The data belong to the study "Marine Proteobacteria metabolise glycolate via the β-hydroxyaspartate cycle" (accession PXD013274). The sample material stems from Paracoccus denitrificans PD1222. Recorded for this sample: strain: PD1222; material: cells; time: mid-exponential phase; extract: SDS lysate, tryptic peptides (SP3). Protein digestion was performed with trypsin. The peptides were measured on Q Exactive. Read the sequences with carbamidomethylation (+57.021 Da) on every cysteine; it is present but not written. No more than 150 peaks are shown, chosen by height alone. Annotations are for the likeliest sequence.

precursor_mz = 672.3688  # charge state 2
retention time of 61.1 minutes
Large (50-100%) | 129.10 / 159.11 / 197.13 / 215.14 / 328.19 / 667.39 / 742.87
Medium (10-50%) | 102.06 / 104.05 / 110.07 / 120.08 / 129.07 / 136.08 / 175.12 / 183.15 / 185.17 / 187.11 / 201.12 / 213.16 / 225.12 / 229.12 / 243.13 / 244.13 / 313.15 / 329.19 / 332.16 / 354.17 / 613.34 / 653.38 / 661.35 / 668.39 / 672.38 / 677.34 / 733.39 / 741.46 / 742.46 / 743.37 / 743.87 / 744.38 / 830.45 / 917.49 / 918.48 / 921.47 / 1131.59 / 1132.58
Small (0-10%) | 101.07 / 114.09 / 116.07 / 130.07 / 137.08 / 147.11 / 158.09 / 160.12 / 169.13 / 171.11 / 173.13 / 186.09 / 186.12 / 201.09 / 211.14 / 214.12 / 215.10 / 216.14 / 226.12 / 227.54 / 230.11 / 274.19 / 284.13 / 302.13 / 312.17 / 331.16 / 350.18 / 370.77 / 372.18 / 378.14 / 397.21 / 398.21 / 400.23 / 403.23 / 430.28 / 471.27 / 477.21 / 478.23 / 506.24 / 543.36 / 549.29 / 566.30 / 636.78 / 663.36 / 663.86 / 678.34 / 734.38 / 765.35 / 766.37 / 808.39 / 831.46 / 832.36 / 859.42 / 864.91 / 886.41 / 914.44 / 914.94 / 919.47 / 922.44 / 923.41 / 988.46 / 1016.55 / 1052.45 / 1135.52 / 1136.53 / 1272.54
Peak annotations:
y1: 175.12
y4: 400.23
y5: 471.27
y7: 667.39
y8: 830.45
y9: 917.49
y10: 1016.55
y11: 1131.59
y11²⁺: 566.30
b2: 213.16
b3: 328.19
b6: 677.34
y1-NH3: 158.09
y3-NH3: 312.17
a2: 185.17
parent-H2O²⁺: 663.36
parent-NH3²⁺: 663.86
int. APG: 226.12
int. DVS-H2O: 284.13
int. DVS: 302.13
imm Y: 136.08
imm Y 13C: 137.08
b3 13C: 329.19
y7 13C: 668.39
b6 13C: 678.34
y8 13C: 831.46
y11 13C: 1132.58
Rank 1: VLDVSYPVAAPGR, probability 99%
Modified residues: none; Formula: C61H98N16O18; Taxon: Paracoccus denitrificans; Observed mass: 1342.723 Da